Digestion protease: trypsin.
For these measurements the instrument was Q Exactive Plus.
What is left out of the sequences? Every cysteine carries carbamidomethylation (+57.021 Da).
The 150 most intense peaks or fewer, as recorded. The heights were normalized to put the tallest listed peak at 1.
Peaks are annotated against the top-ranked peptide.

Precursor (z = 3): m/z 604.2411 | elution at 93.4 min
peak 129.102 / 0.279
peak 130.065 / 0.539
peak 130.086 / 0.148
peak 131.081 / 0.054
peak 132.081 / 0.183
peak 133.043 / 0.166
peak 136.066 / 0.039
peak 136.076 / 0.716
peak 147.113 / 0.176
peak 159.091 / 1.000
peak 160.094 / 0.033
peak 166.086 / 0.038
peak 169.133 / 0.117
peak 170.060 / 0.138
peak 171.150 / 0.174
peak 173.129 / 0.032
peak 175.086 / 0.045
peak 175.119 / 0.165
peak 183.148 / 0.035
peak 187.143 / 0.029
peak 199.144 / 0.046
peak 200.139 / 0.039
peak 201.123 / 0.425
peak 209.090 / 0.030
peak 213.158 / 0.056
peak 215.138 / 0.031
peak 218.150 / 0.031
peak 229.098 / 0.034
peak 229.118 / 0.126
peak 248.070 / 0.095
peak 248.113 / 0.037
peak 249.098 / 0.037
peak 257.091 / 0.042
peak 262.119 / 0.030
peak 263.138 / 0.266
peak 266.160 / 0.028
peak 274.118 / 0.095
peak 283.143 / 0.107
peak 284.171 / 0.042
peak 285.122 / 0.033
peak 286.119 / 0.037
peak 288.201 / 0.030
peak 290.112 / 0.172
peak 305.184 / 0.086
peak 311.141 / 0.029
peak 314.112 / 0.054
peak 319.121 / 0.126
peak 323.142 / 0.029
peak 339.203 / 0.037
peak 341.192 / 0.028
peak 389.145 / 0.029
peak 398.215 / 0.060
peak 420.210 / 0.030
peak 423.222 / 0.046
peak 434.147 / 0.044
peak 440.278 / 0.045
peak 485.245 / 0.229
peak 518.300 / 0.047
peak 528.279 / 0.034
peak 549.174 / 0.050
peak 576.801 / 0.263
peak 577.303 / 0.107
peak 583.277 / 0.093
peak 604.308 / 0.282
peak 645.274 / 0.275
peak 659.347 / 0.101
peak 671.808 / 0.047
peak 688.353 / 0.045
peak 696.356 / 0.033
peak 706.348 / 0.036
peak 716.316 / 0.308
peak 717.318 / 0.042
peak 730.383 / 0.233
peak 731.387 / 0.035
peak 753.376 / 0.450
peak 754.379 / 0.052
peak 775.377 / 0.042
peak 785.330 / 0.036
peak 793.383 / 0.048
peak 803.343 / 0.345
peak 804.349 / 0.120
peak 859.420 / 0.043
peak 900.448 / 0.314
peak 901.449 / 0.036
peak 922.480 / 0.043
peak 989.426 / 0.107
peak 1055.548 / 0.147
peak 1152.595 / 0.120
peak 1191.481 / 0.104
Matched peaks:
129.102  y1-H2O+
130.086  y1-NH3+
133.043  C(cam) immonium
147.113  y1+
159.091  W immonium
160.094  W immonium iso1
266.160  y2-H2O+
274.118  b2+
284.171  y2+
323.142  y6++
341.192  y3+
389.145  WSD internal
398.215  y4+
434.147  b3+
485.245  y5+
549.174  CWSD internal
645.274  y6+
716.316  y7+
717.318  y7+ iso1
785.330  y8-H2O+
803.343  y8+
804.349  y8+ iso1
989.426  y9+
1191.481  y11+
Best hit: WSCWSDWSACSGGHK
Confidence: 0.99
Modified residues: only the fixed ones; Mass error: +1.5 ppm